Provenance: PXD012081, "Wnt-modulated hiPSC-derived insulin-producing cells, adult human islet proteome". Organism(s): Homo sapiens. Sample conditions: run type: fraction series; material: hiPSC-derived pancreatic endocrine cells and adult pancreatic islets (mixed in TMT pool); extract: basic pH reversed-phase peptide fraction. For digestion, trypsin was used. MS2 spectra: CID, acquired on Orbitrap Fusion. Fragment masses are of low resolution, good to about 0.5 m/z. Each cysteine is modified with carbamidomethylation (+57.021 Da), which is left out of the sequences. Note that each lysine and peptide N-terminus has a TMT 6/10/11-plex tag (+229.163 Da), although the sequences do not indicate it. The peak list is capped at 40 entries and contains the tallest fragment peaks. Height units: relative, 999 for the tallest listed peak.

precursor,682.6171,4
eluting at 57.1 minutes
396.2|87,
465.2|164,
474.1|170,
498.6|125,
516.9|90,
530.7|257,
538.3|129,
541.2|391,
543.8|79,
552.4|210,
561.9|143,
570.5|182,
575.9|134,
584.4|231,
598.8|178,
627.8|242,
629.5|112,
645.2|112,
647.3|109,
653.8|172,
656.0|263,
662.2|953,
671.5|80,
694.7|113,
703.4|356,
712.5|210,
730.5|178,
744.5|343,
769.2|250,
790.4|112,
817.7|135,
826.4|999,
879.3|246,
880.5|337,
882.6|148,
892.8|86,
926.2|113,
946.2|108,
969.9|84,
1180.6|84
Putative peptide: VPSGGYSSINNVQDPQKPEPR
Estimated confidence: 0.99
Mods: only the fixed ones
Mass error: -0.0 ppm
Intensity explained: 40%
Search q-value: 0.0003
Taxon: Homo sapiens
Fragment assignments:
541.2 → y(7)^2
662.2 → y(9)^2
769.2 → y(11)^2
826.4 → y(12)^2
882.6 → y(13)^2
926.2 → y(14)^2
969.9 → y(15)^2
570.5 → b(4)
790.4 → b(6)
552.4 → b(4)-H2O